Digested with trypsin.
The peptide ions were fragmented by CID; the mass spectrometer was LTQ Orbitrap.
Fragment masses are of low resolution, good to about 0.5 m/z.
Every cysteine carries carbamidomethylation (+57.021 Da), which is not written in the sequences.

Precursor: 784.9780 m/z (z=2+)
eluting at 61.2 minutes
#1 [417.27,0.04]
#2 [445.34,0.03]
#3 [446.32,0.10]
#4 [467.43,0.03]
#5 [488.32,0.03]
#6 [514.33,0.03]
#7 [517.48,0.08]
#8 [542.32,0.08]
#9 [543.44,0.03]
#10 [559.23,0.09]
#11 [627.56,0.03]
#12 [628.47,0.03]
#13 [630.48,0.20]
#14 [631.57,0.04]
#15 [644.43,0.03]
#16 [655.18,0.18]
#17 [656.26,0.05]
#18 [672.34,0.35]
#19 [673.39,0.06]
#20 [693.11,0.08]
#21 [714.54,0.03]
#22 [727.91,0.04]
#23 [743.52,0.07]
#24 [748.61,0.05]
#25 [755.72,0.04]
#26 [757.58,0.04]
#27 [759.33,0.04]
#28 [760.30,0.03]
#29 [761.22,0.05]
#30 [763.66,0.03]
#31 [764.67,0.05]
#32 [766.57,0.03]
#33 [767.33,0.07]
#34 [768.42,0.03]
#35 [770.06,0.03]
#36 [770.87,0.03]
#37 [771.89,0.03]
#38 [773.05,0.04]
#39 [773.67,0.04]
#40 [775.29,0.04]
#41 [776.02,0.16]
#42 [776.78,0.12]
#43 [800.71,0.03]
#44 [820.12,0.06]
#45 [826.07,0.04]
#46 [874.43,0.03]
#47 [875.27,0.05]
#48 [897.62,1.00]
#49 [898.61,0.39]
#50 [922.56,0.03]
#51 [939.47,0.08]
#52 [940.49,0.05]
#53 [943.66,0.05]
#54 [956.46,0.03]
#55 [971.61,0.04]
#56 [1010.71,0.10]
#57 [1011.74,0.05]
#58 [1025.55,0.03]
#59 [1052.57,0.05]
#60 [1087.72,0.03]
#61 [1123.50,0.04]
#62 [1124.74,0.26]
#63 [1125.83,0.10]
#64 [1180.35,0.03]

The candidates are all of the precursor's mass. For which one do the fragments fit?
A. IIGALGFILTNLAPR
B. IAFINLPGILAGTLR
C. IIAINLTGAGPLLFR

Answer: B
Tally of matched b and y ions: 3 for A, 17 for B and 2 for C.

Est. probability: 99%
Assigned peaks:
y4: 446.32
y5: 517.48
y6: 630.48
y7: 743.52
y9: 897.62
y10: 1010.71
y11: 1124.74
b4: 445.34
b5: 559.23
b6: 672.34
b9: 939.47
b5-NH3: 542.32
b9-NH3: 922.56
a4: 417.27
a6: 644.43
prec-H2O++: 776.02
b5-NH3 13C: 543.44
y6 13C: 631.57
b6 13C: 673.39
y9 13C: 898.61
b9 13C: 940.49
y10 13C: 1011.74
y11 13C: 1125.83